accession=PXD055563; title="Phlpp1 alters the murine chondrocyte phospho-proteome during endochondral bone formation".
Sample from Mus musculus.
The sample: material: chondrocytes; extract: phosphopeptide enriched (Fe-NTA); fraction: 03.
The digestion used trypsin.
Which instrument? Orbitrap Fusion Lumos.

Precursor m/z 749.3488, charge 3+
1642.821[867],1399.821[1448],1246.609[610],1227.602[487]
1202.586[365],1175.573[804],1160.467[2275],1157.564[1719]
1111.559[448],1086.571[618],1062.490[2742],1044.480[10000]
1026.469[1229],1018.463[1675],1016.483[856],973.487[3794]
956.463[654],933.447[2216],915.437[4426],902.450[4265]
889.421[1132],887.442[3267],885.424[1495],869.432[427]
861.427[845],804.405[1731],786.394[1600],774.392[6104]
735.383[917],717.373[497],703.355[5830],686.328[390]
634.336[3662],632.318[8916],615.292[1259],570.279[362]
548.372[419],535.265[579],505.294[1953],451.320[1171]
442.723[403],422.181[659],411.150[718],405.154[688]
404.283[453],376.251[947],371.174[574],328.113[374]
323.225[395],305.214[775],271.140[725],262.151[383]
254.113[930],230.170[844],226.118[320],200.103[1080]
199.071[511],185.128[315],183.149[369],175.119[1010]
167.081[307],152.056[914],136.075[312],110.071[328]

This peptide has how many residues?
17 residues in total.

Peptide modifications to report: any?
Yes: a TMTpro tag on the N-terminus, phosphorylation on S5 and carbamidomethylation on C15.

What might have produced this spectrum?
(tmtpro)-AEETS(ph)EELAQAAPLC(cam)SR (secure, 98%)

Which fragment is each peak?
y1 175.119, int. LA 185.128, int. AQ 200.103, y2 262.151, int. AQA 271.140, tag ion 305.214, int. PLC(cam) 371.174, b1 376.251, y3-NH3 405.154, y3 422.181, y8-H2O^2 442.723, b2 505.294, y4 535.265, y5-NH3 615.292, y5 632.318, b3 634.336, y6-NH3 686.328, y6 703.355, b4-H2O 717.373, b4 735.383, y7 774.392, b5-H3PO4 804.405, y8-NH3 885.424, y8 902.450, b6-H3PO4 933.447, y9-NH3 956.463, y9 973.487, b7-H3PO4 1062.490, y10 1086.571, b7 1160.467, b8-H3PO4 1175.573, b9-H3PO4 1246.609

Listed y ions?
y1, y2, y3, y4, y5, y6, y7, y8, y9 and y10.

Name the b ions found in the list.
b1, b2, b3, b4 and b7.